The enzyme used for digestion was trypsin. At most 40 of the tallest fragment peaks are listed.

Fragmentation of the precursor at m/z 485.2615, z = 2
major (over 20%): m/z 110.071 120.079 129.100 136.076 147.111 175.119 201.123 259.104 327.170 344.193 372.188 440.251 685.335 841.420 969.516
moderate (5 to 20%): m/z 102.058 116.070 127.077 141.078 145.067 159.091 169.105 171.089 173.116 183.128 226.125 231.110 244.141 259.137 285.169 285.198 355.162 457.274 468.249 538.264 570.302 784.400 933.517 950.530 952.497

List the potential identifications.
KGVFFSER - very strong

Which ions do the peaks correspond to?
120.08: imm(F) | 175.12: y1 | 285.20: b3 | 538.26: y4 | 685.34: y5 | 784.40: y6 | 841.42: y7 | 969.52: p

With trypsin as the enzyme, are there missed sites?
The enzyme failed to cut after K1, giving a count of 1.

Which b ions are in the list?
b3.

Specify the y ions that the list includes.
y1, y4, y5, y6 and y7.